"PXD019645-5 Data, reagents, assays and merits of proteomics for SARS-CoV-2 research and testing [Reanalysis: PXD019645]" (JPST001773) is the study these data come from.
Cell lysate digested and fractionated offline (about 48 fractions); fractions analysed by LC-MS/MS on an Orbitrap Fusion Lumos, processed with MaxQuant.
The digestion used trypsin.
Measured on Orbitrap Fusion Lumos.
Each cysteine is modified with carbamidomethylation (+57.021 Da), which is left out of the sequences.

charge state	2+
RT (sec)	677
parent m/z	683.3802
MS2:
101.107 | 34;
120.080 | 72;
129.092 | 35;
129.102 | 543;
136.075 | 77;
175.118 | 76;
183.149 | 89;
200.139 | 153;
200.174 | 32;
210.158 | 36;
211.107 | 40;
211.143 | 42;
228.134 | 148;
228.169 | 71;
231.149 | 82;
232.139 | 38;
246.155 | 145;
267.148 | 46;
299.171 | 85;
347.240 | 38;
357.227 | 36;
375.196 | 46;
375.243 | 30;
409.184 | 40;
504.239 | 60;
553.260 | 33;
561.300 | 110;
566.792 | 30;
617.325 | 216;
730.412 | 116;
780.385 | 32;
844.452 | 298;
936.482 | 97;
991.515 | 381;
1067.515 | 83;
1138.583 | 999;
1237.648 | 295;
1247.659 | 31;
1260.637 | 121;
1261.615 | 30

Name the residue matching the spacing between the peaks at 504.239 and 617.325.
The interval measures 113.086 and matches leucine or isoleucine (L/I), residue mass 113.084.

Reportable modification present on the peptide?
No.

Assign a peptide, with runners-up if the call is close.
KVFFNILEEAR 99%

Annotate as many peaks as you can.
- 175.118: y1
- 246.155: y2
- 375.196: y3
- 504.239: y4
- 617.325: y5
- 730.412: y6
- 844.452: y7
- 991.515: y8
- 1138.583: y9
- 1237.648: y10
- 228.169: b2
- 210.158: b2-18
- 211.143: b2-17
- 357.227: b3-18
- 101.107: a1
- 200.174: a2
- 347.240: a3
- 200.139: int NI-28
- 228.134: int NI
- 409.184: int FFN
- 120.080: immonium F

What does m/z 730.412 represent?
Identity of m/z 730.412: y6 - the last 6 residues (ILEEAR), charge 1+.

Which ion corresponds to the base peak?
The peak at m/z 1138.583 is assigned to y9, which represents the last 9 residues (FFNILEEAR), charge 1+.

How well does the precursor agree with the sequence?
We calculate m/z 683.3799, so the error is +0.4 ppm.